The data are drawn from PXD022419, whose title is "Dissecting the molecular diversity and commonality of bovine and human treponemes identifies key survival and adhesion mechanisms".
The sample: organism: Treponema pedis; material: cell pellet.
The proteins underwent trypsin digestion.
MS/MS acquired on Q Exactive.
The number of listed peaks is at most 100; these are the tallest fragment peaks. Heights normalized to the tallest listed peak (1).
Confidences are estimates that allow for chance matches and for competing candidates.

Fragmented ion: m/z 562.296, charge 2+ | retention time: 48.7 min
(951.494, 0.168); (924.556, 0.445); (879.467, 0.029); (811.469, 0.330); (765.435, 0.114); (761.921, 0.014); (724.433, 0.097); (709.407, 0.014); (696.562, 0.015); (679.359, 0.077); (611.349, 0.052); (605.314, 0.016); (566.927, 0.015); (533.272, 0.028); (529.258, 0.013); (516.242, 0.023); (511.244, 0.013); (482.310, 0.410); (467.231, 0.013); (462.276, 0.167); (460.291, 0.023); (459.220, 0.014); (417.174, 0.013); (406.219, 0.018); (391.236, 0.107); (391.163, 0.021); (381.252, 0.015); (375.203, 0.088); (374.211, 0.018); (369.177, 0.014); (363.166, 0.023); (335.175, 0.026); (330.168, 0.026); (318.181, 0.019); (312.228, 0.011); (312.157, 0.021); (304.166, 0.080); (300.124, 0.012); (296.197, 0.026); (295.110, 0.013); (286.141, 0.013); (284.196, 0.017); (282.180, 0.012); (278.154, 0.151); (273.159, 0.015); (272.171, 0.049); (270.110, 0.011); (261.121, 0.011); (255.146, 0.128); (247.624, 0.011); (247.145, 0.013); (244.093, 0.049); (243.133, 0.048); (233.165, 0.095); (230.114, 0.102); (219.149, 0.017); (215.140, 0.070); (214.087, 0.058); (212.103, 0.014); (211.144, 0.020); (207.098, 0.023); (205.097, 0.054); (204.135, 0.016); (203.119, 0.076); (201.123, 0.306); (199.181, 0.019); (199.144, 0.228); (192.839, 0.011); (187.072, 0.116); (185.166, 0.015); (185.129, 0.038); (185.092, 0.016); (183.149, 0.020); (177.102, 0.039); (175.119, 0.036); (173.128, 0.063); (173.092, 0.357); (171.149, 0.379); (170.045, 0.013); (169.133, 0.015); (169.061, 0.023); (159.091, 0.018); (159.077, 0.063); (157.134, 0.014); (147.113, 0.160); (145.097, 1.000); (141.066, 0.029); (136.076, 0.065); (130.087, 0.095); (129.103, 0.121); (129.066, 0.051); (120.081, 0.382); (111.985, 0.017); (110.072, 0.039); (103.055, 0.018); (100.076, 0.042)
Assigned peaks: [(120.081, "immonium F"), (129.103, "y1-H2O+"), (130.087, "y1-NH3+"), (145.097, "a2+"), (147.113, "y1+"), (173.092, "b2+"), (212.103, "b3-H2O+"), (230.114, "b3+"), (244.093, "int(GEG)"), (278.154, "y2+"), (284.196, "int(VAL)"), (304.166, "int(GFV)"), (318.181, "int(FVA)"), (374.211, "y3-NH3+"), (375.203, "int(GFVA)"), (391.163, "int(GEGF)"), (391.236, "y3+"), (462.276, "y4+"), (765.435, "y7+"), (951.494, "y9+")]
What it could be:
#1 TAGEGFVALMK (99%)
Calculated monoisotopic mass: 1122.5743 Da
Bonds covered: 7 of 10
From protein: Lipoprotein (TPE_0614, S5ZSP2)
Residues: 70-80
Order taken from the database: T1-A2, G5-V7
Probably mixed in: VVLSIEPLPR (2+, m/z 561.85): y1+ 175.119, b2+ 199.144, y2+ 272.171, b3+ 312.228, y4+ 482.310, y5+ 611.349, y6+ 724.433, y7+ 811.469, y8+ 924.556